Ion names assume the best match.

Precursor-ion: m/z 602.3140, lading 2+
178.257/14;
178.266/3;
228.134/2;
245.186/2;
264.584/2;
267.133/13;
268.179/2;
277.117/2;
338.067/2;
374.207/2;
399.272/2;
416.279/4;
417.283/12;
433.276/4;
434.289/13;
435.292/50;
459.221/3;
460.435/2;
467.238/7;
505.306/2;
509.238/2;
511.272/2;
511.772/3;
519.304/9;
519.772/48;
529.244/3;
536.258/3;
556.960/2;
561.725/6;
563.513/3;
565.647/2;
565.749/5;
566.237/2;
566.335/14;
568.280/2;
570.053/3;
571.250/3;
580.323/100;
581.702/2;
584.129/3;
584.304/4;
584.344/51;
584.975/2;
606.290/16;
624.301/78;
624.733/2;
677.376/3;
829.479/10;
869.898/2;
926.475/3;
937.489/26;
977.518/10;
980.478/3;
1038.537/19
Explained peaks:
m/z 267.133: y2 +TF
m/z 624.301: y5 +PPY
m/z 467.238: b3 +RYF
m/z 580.323: b4 +L
m/z 677.376: b5 +P
m/z 937.489: b7 +PY
m/z 1038.537: b8 +T
m/z 519.772: b8^2+
m/z 509.238: y4-18
m/z 606.290: y5-18
m/z 459.221: int PPYT
Peptide matches:
- RYFLPPYTF	0.99
Modifications: none; Elemental formula: C62H82N12O13; Protein's organism: Homo sapiens; Neutral mass: 1202.613 Da; Residues whose order the peaks leave open: R1-F3, P6-Y7

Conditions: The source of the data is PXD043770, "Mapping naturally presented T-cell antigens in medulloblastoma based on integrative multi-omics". The biological material was derived from Homo sapiens. Sample details: material: brain tumor tissue; clinical group: medulloblastoma; extract: HLA class I immunoprecipitation (W6/32). Keep in mind that nobody digested this sample with a protease before measuring it. Setup: Orbitrap Fusion Lumos, CID.